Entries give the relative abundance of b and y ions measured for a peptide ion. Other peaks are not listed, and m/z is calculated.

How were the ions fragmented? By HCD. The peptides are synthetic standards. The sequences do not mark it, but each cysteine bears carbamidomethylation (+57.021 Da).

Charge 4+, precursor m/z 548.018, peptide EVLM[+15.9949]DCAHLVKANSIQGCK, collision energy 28
1) 147.113: I = 7 y1
2) 229.118: I = 11 b2
3) 303.157: I = 1 y5++
4) 307.143: I = 3 y2
5) 364.165: I = 8 y3
6) 439.213: I = 1 y8++
7) 452.247: I = 3 y12+++
8) 475.926: I = 3 y13+++
9) 492.223: I = 18 y4
10) 503.261: I = 10 y9++
11) 529.269: I = 15 y14+++
12) 552.795: I = 9 y10++
13) 567.612: I = 69 y15+++
14) 605.308: I = 5 y5
15) 609.337: I = 9 y11++
16) 616.624: I = 100 y16+++
17) 654.318: I = 93 y17+++
18) 677.867: I = 7 y12++
19) 687.341: I = 3 y18+++
20) 692.340: I = 8 y6
21) 692.342: I = 8 b12++
22) 713.385: I = 7 y13++
23) 793.401: I = 7 y14++
24) 806.383: I = 7 y7
25) 850.914: I = 23 y15++
26) 877.420: I = 9 y8
27) 924.432: I = 6 y16++
28) 1005.515: I = 4 y9

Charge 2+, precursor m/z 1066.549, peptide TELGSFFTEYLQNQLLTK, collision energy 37
1) 147.113: I = 18 y1
2) 231.098: I = 100 b2
3) 248.160: I = 34 y2
4) 344.182: I = 11 b3
5) 361.245: I = 20 y3
6) 474.329: I = 22 y4
7) 488.235: I = 5 b5
8) 602.387: I = 10 y5
9) 635.304: I = 7 b6
10) 716.430: I = 20 y6
11) 782.372: I = 5 b7
12) 844.489: I = 17 y7
13) 957.573: I = 13 y8
14) 1120.636: I = 15 y9
15) 1249.679: I = 10 y10
16) 1350.726: I = 11 y11
17) 1497.795: I = 7 y12

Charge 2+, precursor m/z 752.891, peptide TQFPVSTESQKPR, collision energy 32
1) 175.119: I = 2 y1
2) 230.114: I = 88 b2
3) 272.172: I = 11 y2
4) 377.182: I = 17 b3
5) 400.267: I = 3 y3
6) 423.227: I = 1 y7++
7) 466.743: I = 7 y8++
8) 474.235: I = 1 b4
9) 516.278: I = 2 y9++
10) 528.325: I = 2 y4
11) 564.804: I = 43 y10++
12) 573.303: I = 1 b5
13) 615.357: I = 10 y5
14) 638.338: I = 33 y11++
15) 660.335: I = 1 b6
16) 744.400: I = 8 y6
17) 845.448: I = 11 y7
18) 932.480: I = 36 y8
19) 1031.548: I = 14 y9
20) 1128.601: I = 100 y10
21) 1275.669: I = 24 y11

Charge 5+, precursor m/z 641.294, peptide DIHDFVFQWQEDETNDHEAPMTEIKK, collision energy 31
1) 147.113: I = 21 y1
2) 229.118: I = 6 b2
3) 275.208: I = 20 y2
4) 309.695: I = 5 y5++
5) 366.177: I = 17 b3
6) 388.292: I = 8 y3
7) 423.741: I = 6 y7++
8) 481.204: I = 31 b4
9) 592.311: I = 6 y10++
10) 618.382: I = 31 y5
11) 628.273: I = 60 b5
12) 649.824: I = 6 y11++
13) 706.846: I = 8 y12++
14) 727.341: I = 100 b6
15) 749.423: I = 6 y6
16) 757.369: I = 46 y13++
17) 821.891: I = 8 y14++
18) 846.475: I = 41 y7
19) 874.409: I = 40 b7
20) 879.404: I = 19 y15++
21) 917.512: I = 8 y8
22) 943.925: I = 19 y16++
23) 1002.468: I = 33 b8
24) 1046.555: I = 9 y9
25) 1183.614: I = 9 y10

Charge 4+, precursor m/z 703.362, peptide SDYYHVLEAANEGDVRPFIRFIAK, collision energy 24
1) 147.113: I = 15 y1
2) 203.066: I = 26 b2
3) 218.150: I = 2 y2
4) 366.130: I = 17 b3
5) 383.164: I = 3 b6++
6) 416.264: I = 18 y10+++
7) 439.706: I = 4 b7++
8) 473.614: I = 7 y12+++
9) 504.227: I = 25 b8++
10) 516.628: I = 8 y13+++
11) 529.193: I = 5 b4
12) 539.746: I = 40 b9++
13) 554.642: I = 36 y14+++
14) 575.264: I = 20 b10++
15) 578.321: I = 31 y15+++
16) 602.000: I = 21 y16+++
17) 623.893: I = 39 y10++
18) 632.286: I = 12 b11++
19) 645.015: I = 5 y17+++
20) 666.252: I = 18 b5
21) 681.406: I = 16 y11++
22) 682.709: I = 29 y18+++
23) 696.807: I = 19 b12++
24) 709.917: I = 97 y12++
25) 715.732: I = 13 y19+++
26) 761.418: I = 33 y20+++
27) 765.320: I = 28 b6
28) 774.438: I = 46 y13++
29) 815.773: I = 15 y21+++
30) 827.405: I = 6 b21+++
31) 831.460: I = 100 y14++
32) 865.099: I = 7 b22+++
33) 866.978: I = 33 y15++
34) 870.127: I = 39 y22+++
35) 878.404: I = 14 b7
36) 888.778: I = 13 b23+++
37) 902.497: I = 30 y16++
38) 908.470: I = 10 y23+++
39) 967.018: I = 16 y17++
40) 1007.447: I = 21 b8
41) 1023.560: I = 7 y18++
42) 1073.094: I = 3 y19++
43) 1078.484: I = 23 b9
44) 1149.521: I = 17 b10
45) 1263.564: I = 4 b11

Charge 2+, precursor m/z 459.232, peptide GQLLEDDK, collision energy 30
1) 147.113: I = 17 y1
2) 186.087: I = 90 b2
3) 262.140: I = 35 y2
4) 299.171: I = 17 b3
5) 310.150: I = 3 y5++
6) 366.692: I = 1 y6++
7) 377.167: I = 31 y3
8) 506.209: I = 46 y4
9) 619.293: I = 67 y5
10) 656.325: I = 1 b6
11) 732.377: I = 100 y6

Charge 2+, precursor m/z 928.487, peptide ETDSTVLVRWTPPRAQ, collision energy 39
1) 147.076: I = 64 y1
2) 218.114: I = 24 y2
3) 231.098: I = 10 b2
4) 346.124: I = 16 b3
5) 433.157: I = 7 b4
6) 471.267: I = 16 y4
7) 506.278: I = 13 y8++
8) 555.812: I = 7 y9++
9) 568.320: I = 86 y5
10) 633.273: I = 10 b6
11) 669.368: I = 29 y6
12) 746.357: I = 8 b7
13) 755.928: I = 100 y13++
14) 813.442: I = 8 y14++
15) 819.934: I = 31 b14++
16) 855.447: I = 60 y7
17) 855.452: I = 60 b15++
18) 863.965: I = 18 y15++
19) 1001.526: I = 21 b9
20) 1187.605: I = 10 b10
21) 1288.653: I = 16 b11

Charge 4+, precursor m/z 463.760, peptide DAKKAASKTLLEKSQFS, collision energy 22
1) 106.050: I = 54 y1
2) 187.071: I = 2 b2
3) 222.134: I = 1 b4++
4) 253.118: I = 17 y2
5) 257.653: I = 2 b5++
6) 293.171: I = 1 b6++
7) 338.870: I = 4 b10+++
8) 376.564: I = 20 b11+++
9) 400.735: I = 8 b8++
10) 419.578: I = 7 b12+++
11) 419.719: I = 3 y7++
12) 443.261: I = 4 b4
13) 451.259: I = 6 b9++
14) 462.277: I = 3 b13+++
15) 468.209: I = 2 y4
16) 507.801: I = 15 b10++
17) 513.291: I = 3 y14+++
18) 533.974: I = 33 b15+++
19) 555.989: I = 10 y15+++
20) 564.343: I = 13 b11++
21) 579.668: I = 2 y16+++
22) 582.996: I = 100 b16+++
23) 596.304: I = 8 y5
24) 628.864: I = 15 b12++
25) 634.348: I = 2 y11++
26) 669.867: I = 2 y12++
27) 692.912: I = 2 b13++
28) 705.385: I = 2 y13++
29) 725.346: I = 15 y6
30) 800.457: I = 5 b15++
31) 800.462: I = 5 b8
32) 838.430: I = 2 y7